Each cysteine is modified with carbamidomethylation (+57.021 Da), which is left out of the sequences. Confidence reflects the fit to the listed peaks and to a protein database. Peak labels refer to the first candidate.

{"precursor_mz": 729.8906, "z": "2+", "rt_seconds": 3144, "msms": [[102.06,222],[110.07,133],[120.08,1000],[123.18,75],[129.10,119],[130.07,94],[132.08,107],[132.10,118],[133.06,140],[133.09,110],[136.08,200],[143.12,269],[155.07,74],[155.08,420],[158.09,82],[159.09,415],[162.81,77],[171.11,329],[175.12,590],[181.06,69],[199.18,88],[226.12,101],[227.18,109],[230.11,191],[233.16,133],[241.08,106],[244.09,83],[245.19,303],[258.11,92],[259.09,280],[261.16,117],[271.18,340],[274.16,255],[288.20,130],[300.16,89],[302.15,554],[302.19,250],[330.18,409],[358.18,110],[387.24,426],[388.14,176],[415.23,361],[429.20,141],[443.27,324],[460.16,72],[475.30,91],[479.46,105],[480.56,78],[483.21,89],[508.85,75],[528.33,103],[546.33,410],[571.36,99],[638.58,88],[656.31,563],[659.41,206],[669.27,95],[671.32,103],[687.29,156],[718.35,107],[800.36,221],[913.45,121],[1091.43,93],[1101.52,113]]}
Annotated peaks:
ion	m/z
imm(E)	102.06
imm(F)	120.08
y1	132.10
a2	143.12
b2	171.11
y2-H2O	227.18
y2	245.19
b3	300.16
int PGF	302.15
int EEE	388.14
b4	429.20
y5	546.33
y6	659.41
b6-H2O	669.27
b6	687.29
b7	800.36
b8	913.45
Best candidate: GIEEEEILPGFIL
Assignment confidence: confident
Chemical formula: C68H107N13O22
Error: +0.9 ppm
Explained intensity: 35%
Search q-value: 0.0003
Observed mass: 1457.767 Da
Cleavage: one end was not made by the enzyme
Order not shown by the fragments: G1-I2, P9-F11

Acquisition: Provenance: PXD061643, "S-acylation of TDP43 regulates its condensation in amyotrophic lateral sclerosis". The sample originates from Homo sapiens. Sample conditions: strain: SH-SY5Y; material: cells; genotype: TurboID-TDP43 wild type; extract: streptavidin pull-down. The protease used was trypsin. The instrument in this experiment was Q Exactive; ions were fragmented by HCD.